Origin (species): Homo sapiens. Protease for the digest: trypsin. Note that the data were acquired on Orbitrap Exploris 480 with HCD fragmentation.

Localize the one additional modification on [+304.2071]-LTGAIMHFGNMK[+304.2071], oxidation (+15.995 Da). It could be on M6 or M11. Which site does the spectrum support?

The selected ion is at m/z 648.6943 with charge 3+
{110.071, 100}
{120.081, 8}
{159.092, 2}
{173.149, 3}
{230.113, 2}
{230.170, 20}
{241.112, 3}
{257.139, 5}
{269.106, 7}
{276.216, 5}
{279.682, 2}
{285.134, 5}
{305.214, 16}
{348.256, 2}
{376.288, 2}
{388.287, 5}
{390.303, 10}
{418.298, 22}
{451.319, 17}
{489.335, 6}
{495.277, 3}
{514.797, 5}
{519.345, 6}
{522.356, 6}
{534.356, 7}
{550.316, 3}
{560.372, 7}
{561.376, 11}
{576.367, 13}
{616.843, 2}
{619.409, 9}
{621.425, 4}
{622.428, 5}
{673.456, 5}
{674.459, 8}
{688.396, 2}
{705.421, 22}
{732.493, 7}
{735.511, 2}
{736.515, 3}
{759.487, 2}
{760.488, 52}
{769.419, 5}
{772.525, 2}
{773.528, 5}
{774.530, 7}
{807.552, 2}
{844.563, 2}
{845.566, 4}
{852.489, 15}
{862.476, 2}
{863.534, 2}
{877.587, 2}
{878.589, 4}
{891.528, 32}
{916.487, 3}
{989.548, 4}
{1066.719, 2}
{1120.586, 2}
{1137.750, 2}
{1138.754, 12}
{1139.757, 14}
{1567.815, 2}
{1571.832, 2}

M11 fits b7(2+) at 514.797, y4 at 769.419 and b6 at 891.528; the alternative, M6, fails to. The modified residue is M11: [+304.2071]-LTGAIMHFGNM[+15.9949]K[+304.2071].

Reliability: very strong
Fragment annotation: 110.07 = immonium H; 120.08 = immonium F; 230.11 = int TGA; 241.11 = int MH-CO; 257.14 = int HF-CO; 269.11 = int MH; 285.13 = int HF; 305.21 = tag ion; 390.30 = a1; 418.30 = b1; 451.32 = y1; 514.80 = b7(2+); 519.35 = b2; 534.36 = y2-CH4SO; 576.37 = b3; 616.84 = b9(2+); 705.42 = y4-CH4SO; 732.49 = a5; 760.49 = b5; 769.42 = y4; 852.49 = y5-CH4SO; 863.53 = a6; 891.53 = b6; 916.49 = y5; 989.55 = y6-CH4SO; 1120.59 = y7-CH4SO